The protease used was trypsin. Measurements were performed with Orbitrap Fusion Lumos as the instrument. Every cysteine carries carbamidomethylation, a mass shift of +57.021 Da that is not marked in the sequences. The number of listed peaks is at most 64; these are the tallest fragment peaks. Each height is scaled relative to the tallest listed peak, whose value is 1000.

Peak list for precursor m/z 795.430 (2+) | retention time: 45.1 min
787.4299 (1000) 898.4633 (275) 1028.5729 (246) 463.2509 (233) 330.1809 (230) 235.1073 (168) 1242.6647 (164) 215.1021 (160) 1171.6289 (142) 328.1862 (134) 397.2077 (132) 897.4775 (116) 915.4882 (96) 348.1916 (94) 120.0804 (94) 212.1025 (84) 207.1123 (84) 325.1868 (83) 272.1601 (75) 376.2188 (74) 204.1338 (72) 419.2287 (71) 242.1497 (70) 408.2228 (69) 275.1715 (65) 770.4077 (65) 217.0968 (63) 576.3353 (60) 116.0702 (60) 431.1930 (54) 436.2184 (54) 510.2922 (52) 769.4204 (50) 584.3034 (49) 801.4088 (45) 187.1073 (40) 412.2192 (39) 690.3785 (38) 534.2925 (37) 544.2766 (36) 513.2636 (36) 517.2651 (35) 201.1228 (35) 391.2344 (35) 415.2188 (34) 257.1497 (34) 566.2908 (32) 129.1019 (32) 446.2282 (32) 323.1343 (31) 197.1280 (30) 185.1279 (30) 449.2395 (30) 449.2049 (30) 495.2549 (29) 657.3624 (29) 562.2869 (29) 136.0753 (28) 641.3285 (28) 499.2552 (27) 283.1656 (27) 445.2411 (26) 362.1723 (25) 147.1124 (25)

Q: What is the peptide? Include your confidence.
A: FTIAELQPNISTAGK
Probability: 0.99
Not ruled out: none in contention

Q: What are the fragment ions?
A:
immonium F	120.0804
y1-H2O	129.1019
y1	147.1124
int IA	185.1279
y2-NH3	187.1073
int IS	201.1228
y2	204.1338
int PN	212.1025
int LQ	242.1497
y3	275.1715
int PNI	325.1868
y4	376.2188
int PNIS	412.2192
int TIAE	415.2188
y5-H2O	445.2411
y5-NH3	446.2282
y9-H2O²⁺	449.2395
y5	463.2509
int PNIST	513.2636
a5	534.2925
b5-H2O	544.2766
b5	562.2869
y6	576.3353
int PNISTA	584.3034
b6-H2O	657.3624
y7	690.3785
y8-H2O	769.4204
y8-NH3	770.4077
y8	787.4299
y9-H2O	897.4775
y9-NH3	898.4633
y9	915.4882
y10	1028.5729